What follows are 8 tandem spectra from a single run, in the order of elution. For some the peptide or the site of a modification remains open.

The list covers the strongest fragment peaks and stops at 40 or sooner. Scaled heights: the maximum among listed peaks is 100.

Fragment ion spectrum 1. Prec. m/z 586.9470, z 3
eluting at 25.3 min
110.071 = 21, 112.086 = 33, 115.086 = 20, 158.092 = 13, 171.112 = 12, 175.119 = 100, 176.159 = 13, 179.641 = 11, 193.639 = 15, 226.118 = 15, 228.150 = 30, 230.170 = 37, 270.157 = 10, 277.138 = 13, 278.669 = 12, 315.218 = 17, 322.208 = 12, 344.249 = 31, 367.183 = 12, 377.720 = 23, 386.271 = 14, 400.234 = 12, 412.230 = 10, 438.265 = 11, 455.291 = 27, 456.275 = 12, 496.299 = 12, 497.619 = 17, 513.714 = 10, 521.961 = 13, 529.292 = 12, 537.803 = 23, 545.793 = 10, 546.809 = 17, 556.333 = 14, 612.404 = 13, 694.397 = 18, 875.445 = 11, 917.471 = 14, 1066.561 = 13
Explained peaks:
immonium R-NH3 112.086
y1-NH3 158.092
y1 175.119
b1 2+ 193.639
int. PQ 226.118
b2-H3PO4 2+ 228.150
tag ion 230.170
y4-NH3 2+ 270.157
b2 2+ 277.138
y4 2+ 278.669
b4-H2O 2+ 367.183
y6 2+ 377.720
b1 386.271
y7-H3PO4 2+ 412.230
b2-H3PO4 455.291
y4 556.333
Rank 1: [TMT6plex]-RS[Phospho]PTSS[Phospho]PTPQRR (prob. 0.45); or [TMT6plex]-RS[Phospho]PTSSPT[Phospho]PQRR (prob. 0.10); or [TMT6plex]-RS[Phospho]PT[Phospho]SSPTPQRR (prob. 0.05); or none of these (prob. 0.40)
The doubt is over which residue is modified.
Measured neutral mass: 1757.819 Da

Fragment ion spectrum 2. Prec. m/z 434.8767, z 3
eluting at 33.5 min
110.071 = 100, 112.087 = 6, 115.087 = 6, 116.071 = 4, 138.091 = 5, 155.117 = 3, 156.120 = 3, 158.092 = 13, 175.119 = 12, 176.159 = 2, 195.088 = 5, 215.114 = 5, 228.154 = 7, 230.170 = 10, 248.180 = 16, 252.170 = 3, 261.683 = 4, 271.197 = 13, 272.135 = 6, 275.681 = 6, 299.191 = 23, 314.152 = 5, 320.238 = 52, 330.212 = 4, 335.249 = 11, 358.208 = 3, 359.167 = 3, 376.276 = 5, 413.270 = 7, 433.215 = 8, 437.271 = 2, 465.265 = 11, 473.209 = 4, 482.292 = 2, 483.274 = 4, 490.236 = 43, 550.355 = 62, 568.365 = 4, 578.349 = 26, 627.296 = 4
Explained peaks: -
Rank 1: none found
Measured neutral mass: 1301.608 Da

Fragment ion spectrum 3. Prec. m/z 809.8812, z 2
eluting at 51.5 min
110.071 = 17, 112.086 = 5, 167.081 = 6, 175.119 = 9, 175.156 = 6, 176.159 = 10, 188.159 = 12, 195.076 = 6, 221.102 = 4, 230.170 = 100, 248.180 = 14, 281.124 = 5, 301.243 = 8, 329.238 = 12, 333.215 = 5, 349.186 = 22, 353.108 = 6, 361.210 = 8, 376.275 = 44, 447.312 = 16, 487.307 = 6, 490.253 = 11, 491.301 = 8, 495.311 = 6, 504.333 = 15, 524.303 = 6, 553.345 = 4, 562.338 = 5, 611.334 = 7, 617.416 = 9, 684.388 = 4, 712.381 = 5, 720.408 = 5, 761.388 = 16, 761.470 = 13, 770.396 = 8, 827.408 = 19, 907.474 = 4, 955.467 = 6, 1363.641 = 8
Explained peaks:
tag ion 230.170
a1 333.215
b1 361.210
y1 376.275
b2 490.253
y2 491.301
Rank 1: [TMT6plex]-MEVS[Phospho]QEDDK[TMT6plex] (prob. 0.30); or none of these (prob. 0.70)
Measured neutral mass: 1617.748 Da

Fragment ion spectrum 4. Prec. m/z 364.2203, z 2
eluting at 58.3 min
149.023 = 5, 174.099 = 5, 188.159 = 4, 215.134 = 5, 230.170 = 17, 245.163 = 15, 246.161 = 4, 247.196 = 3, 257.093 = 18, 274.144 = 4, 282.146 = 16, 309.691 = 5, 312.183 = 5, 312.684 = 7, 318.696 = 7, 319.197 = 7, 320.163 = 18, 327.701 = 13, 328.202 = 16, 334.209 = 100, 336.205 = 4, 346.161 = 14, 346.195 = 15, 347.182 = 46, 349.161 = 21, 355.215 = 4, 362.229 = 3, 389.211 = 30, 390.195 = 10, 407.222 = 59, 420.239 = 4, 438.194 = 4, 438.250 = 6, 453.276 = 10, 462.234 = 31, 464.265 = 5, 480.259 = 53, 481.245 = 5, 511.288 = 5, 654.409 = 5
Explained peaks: -
Rank 1: none found
Measured neutral mass: 726.426 Da

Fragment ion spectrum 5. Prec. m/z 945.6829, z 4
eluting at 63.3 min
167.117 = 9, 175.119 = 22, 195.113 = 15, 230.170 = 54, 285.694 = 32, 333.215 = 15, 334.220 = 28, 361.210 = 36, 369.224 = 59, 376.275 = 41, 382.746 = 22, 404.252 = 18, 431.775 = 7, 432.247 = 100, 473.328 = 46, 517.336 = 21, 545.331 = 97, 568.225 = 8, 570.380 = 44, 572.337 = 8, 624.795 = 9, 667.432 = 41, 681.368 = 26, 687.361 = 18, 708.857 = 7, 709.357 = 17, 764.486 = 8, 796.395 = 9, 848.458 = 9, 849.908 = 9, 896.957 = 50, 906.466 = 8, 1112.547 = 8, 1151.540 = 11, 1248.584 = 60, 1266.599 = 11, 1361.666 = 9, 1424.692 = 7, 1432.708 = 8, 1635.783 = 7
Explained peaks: -
Rank 1: none found
Measured neutral mass: 3778.702 Da

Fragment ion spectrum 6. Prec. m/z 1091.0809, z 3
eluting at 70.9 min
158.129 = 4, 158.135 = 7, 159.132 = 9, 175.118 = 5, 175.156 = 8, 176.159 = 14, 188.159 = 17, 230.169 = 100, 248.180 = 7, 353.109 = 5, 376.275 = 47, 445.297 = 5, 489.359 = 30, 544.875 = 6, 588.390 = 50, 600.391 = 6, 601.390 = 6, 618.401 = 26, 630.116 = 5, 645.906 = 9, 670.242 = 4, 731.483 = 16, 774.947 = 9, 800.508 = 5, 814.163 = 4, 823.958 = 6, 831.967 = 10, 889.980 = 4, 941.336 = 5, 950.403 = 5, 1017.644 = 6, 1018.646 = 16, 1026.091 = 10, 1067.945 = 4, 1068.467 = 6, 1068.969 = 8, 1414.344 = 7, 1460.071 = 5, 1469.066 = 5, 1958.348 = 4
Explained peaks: -
Rank 1: unassigned
Measured neutral mass: 3270.221 Da

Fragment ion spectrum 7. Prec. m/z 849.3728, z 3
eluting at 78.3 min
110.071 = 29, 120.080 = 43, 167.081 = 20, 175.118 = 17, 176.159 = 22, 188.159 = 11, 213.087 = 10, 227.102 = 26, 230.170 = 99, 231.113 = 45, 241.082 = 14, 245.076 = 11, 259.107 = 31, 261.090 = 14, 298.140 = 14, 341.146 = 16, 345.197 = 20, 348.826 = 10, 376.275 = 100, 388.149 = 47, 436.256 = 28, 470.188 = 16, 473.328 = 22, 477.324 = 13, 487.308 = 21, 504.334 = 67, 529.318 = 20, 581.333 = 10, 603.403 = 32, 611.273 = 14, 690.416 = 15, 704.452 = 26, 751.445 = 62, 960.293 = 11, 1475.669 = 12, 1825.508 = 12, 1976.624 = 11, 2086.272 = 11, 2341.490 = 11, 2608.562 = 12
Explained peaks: -
Rank 1: unassigned
Measured neutral mass: 2545.097 Da

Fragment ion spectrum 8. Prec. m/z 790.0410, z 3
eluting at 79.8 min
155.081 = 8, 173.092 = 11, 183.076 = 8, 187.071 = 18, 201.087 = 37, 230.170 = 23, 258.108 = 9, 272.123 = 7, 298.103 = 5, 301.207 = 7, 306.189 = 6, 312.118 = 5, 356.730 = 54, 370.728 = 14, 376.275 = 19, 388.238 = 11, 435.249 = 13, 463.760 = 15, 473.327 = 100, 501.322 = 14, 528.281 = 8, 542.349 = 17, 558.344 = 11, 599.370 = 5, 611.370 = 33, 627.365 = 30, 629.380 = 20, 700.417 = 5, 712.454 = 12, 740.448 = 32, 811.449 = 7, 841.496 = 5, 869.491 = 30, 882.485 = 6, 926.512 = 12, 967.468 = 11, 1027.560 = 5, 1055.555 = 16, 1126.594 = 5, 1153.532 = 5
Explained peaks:
tag ion 230.170
b1 301.207
y1 376.275
b2 388.238
y2 473.327
Rank 1: [TMT6plex]-ASMT[Phospho]LS[Phospho]GYLPPLC[Carbamidomethyl]DPK[TMT6plex] (prob. 0.25); or [TMT6plex]-ASMT[Phospho]LSGY[Phospho]LPPLC[Carbamidomethyl]DPK[TMT6plex] (prob. 0.10); or [TMT6plex]-ASMTLS[Phospho]GY[Phospho]LPPLC[Carbamidomethyl]DPK[TMT6plex] (prob. 0.05); or none of these (prob. 0.60)
The doubt is over which residue is modified.
Measured neutral mass: 2367.101 Da

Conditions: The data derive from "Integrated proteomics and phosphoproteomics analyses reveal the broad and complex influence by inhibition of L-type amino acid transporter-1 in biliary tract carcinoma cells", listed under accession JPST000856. Origin (species): Homo sapiens. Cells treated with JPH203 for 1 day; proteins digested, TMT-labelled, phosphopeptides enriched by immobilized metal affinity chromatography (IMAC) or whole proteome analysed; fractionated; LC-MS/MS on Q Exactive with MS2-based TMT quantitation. The enzyme used for digestion was trypsin. Tandem mass spectra were obtained on Q Exactive.